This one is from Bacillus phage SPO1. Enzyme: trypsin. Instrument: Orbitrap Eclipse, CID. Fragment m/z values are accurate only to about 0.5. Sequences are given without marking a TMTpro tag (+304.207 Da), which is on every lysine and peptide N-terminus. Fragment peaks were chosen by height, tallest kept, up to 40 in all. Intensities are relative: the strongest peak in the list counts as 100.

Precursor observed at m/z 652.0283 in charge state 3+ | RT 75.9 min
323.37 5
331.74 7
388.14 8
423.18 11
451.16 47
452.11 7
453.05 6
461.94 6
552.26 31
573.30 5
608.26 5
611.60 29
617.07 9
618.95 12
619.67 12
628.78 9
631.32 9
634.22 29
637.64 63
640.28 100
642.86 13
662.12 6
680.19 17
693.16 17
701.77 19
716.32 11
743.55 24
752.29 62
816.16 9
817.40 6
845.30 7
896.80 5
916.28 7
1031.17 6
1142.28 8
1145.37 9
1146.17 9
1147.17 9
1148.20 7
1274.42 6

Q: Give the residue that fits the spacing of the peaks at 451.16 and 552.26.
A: Here the gap is 101.10, a match for threonine (T) with its residue mass of 101.05.

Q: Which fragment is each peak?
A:
451.16  y1 +K
552.26  y2 +T
680.19  y3 +Q
619.67  y8^2
617.07  b3 +ALQ
716.32  b4 +V
845.30  b5 +E
423.18  b5^2
916.28  b6 +A
1031.17  b7 +D
1145.37  b8 +N
573.30  b8^2
1274.42  b9 +E
637.64  b9^2
701.77  b10^2 +Q
752.29  b11^2 +T
662.12  y3-H2O
628.78  b9-H2O^2
743.55  b11-H2O^2
693.16  b10-H2O^2 or b10-NH3^2
452.11  y1 M+1

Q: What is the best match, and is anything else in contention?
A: ALQVEADNEQTK
Match confidence: confident

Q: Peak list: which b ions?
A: b3, b4, b5, b6, b7, b8, b9, b10 and b11.

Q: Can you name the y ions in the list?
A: y1, y2, y3 and y8.